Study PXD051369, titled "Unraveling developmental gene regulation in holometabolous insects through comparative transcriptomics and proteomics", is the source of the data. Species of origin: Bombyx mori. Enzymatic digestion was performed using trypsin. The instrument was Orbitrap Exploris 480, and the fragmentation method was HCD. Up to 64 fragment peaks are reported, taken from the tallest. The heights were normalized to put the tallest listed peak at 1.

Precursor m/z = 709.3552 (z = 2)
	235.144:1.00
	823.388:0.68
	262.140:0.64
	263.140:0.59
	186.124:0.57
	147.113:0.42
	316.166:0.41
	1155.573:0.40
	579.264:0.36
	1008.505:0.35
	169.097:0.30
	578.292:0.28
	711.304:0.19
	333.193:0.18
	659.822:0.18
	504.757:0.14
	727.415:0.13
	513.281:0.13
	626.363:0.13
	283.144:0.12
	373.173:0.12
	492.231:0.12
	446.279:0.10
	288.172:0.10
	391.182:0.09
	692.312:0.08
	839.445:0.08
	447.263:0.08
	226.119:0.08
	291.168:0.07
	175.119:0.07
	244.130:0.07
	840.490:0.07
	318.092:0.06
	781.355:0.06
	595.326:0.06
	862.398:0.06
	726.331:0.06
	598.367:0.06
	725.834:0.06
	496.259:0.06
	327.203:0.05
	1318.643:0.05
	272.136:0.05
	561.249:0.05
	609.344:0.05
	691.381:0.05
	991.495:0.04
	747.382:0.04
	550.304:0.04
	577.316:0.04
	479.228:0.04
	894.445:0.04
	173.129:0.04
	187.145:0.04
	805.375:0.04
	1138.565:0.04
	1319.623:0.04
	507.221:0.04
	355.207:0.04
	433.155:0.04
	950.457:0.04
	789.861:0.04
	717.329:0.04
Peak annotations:
m/z 147.113: y1
m/z 262.140: y2
m/z 391.182: y3
m/z 492.231: y4
m/z 579.264: y5
m/z 823.388: y7
m/z 1008.505: y8
m/z 504.757: y8^2+
m/z 1155.573: y9
m/z 578.292: y9^2+
m/z 1318.643: y10
m/z 659.822: y10^2+
m/z 263.140: b2
m/z 595.326: b4
m/z 839.445: b6
m/z 244.130: y2-H2O
m/z 373.173: y3-H2O
m/z 561.249: y5-H2O
m/z 805.375: y7-H2O
m/z 577.316: b4-H2O
m/z 691.381: b5-NH3
m/z 1138.565: b9-H2O
m/z 235.144: a2
m/z 333.193: internal-FK(+57.02)
m/z 433.155: internal-STED
m/z 446.279: internal-FK(+57.02)I
m/z 496.259: internal-YFK(+57.02)
m/z 609.344: internal-YFK(+57.02)I
Likeliest peptide: VYFK(+57.02)IMSTEDK
Chance of being right: 0.90
Molecular formula: C64H100N14O20S | Calculated mass: 1416.6959 Da | Error: -0.0 ppm | Matched intensity: 64% | Cleavages seen: 9 of 10 | Order not fixed by the main ion series: I5-M6